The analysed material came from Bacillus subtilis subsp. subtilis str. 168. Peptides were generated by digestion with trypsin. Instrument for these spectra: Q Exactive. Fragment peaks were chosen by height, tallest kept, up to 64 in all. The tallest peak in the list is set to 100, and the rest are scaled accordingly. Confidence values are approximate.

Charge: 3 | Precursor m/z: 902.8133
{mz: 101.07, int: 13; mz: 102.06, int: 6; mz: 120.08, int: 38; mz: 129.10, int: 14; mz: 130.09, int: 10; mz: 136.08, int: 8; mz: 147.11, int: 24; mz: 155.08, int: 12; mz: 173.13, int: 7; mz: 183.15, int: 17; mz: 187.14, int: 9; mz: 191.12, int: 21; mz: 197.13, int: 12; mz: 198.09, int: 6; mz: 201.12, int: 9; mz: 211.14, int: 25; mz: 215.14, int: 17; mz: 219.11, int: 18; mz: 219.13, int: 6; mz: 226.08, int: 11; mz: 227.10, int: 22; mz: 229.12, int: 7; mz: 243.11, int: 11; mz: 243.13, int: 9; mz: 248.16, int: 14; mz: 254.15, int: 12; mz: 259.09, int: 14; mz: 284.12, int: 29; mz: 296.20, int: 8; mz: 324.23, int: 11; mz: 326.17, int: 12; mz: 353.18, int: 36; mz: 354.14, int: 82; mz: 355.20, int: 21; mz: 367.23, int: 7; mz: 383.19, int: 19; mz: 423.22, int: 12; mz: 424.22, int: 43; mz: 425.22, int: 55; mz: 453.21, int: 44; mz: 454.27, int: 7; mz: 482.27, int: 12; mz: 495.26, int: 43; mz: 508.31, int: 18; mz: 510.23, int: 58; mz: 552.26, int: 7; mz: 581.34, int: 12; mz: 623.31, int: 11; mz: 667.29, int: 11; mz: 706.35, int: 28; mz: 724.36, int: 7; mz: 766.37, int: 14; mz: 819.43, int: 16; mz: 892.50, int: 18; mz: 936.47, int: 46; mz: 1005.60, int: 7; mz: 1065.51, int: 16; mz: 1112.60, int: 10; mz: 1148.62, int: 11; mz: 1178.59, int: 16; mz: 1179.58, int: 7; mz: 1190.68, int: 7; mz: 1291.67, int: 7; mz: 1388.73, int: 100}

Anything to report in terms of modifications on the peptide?
Yes. The peptide carries the following: cyclisation to pyroglutamate on the N-terminus.

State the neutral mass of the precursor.
That works out to 2705.418 Da: (m/z − 1.00728) × 3.

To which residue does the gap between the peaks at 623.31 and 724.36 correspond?
The gap is 101.05, which matches threonine (T), residue mass 101.05.

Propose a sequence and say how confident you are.
(pyro)-QNQVGLTIVGPEVPLIEGLVDEFEK
Certainty: 0.99

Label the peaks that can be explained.
- 101.07: immonium Q
- 102.06: immonium E
- 120.08: immonium F
- 129.10: y1-H2O
- 130.09: y1-NH3
- 147.11: y1
- 155.08: internal-GP
- 183.15: internal-PL-CO
- 187.14: internal-LT-CO
- 197.13: internal-VP
- 198.09: a2
- 201.12: internal-EV-CO
- 211.14: internal-PL
- 215.14: internal-LT
- 226.08: b2
- 227.10: internal-PE
- 229.12: internal-EV
- 243.11: internal-NQ
- 243.13: internal-IE
- 254.15: internal-VGP
- 284.12: internal-GPE
- 324.23: internal-PLI
- 326.17: internal-PEV
- 354.14: b3
- 367.23: internal-IVGP
- 383.19: internal-VGPE
- 423.22: y3
- 425.22: a4
- 453.21: b4
- 510.23: b5
- 552.26: y4
- 623.31: b6
- 667.29: y5
- 706.35: b7-H2O
- 724.36: b7
- 766.37: y6
- 819.43: b8-H2O
- 936.47: y8
- 1065.51: y9
- 1178.59: y10
- 1291.67: y11
- 1388.73: y12

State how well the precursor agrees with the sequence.
A theoretical m/z of 902.8127 puts the error at +0.6 ppm.

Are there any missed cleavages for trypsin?
It has none.